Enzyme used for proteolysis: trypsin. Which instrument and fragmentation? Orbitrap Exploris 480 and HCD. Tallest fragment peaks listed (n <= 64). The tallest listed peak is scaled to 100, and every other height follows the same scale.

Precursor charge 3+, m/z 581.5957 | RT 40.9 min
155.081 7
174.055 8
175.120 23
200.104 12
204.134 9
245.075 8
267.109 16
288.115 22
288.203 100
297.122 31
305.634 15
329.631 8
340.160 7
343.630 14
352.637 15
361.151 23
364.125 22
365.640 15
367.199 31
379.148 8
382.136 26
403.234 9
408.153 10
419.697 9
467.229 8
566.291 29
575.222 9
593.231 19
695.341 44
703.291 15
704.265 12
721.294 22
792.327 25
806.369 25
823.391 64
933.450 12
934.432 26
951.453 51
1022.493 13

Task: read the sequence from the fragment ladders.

The precursor appears at m/z 581.5957 with charge 3+; its neutral mass is 1741.765 Da.

y series, C-terminal end first, starting from the mass of water plus a proton (19.018):
y1 175.120: +156.102 = R
y2 288.203: +113.083 = L/I
y3 403.234: +115.031 = D
y4 566.291: +163.057 = Y
y5 695.341: +129.050 = E
y6 823.391: +128.050 = Q
y7 951.453: +128.062 = Q
y8 1022.493: +71.040 = A
MH+ minus the last y ion: 720.28 = a gap, not read here

b series, read from the N-terminus, beginning at a proton (1.007):
b2 267.109: +266.102 = a gap, perhaps E + H
b3 382.136: +115.027 = D
b5 593.231: +211.095 = a gap, perhaps N + P
b6 721.294: +128.063 = Q
b7 792.327: +71.033 = A

Combined: <gap 266.102>D<gap 211.095>QAQQEYDLR. These steps give only the mass of each gap. L is written for L/I.

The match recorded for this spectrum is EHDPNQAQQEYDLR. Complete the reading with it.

- EH: calculated 266.102, observed 266.102
- PN: calculated 211.096, observed 211.095
Whole peptide: calculated 1741.766 Da, measured 1741.765.

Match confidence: high, 99%
Ion assignments:
y1 175.120
QA internal 200.104
b2 267.109
b5-H2O²⁺ 288.115
y2 288.203
b5²⁺ 297.122
PNQ internal 340.160
b6-NH3²⁺ 352.637
b6²⁺ 361.151
b3-H2O 364.125
b3 382.136
y3 403.234
y7-H2O²⁺ 467.229
y4 566.291
b5-H2O 575.222
b5 593.231
y5 695.341
b6-H2O 703.291
b6-NH3 704.265
b6 721.294
b7 792.327
y6-NH3 806.369
y6 823.391
y7-H2O 933.450
y7-NH3 934.432
y7 951.453
y8 1022.493